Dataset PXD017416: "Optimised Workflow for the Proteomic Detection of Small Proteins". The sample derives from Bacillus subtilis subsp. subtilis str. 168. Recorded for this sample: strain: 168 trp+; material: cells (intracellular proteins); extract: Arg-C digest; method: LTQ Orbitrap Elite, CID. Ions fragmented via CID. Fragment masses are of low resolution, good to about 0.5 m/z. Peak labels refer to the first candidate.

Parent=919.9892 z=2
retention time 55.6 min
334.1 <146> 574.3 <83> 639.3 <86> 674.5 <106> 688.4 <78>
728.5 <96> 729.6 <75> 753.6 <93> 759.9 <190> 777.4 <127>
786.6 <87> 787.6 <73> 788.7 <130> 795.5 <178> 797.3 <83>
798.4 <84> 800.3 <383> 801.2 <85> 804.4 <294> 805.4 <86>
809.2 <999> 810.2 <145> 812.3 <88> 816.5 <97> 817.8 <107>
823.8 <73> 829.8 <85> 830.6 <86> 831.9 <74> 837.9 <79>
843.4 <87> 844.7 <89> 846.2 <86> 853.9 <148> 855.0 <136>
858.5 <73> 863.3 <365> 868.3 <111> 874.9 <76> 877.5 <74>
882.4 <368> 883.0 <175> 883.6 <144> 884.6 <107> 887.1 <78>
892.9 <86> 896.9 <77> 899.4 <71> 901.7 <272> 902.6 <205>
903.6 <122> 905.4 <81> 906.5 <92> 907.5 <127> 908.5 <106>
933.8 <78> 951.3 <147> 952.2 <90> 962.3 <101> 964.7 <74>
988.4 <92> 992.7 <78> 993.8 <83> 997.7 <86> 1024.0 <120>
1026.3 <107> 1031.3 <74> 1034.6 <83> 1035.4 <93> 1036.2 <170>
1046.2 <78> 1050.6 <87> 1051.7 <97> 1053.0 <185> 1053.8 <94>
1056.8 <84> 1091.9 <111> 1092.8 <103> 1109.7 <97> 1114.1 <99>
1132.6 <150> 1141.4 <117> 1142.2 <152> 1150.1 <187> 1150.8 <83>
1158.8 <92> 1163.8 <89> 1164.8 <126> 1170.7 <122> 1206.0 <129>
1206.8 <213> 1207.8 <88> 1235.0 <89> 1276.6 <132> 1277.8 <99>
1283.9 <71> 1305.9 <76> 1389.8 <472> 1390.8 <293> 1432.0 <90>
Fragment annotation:
- 334.1: b2
- 753.6: y13++
- 777.4: b6
- 809.2: b13++
- 877.5: a7
- 882.4: b14++
- 905.4: b7
- 1034.6: b8
- 1276.6: b10
- 1277.8: b10 iso1
- 1305.9: y11
- 1389.8: b11
- 1390.8: b11 iso1
Best candidate: FWLSQDKEELLKVFG
Confidence: 99%
Molecular formula: C88H131N19O24 | Precursor mass error: +1.3 ppm | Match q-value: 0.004 | Protein's organism: Bacillus subtilis | Order not fixed by the main ion series: F1-W2, L3-S4, Q5-D6, E9-L10, K12-V13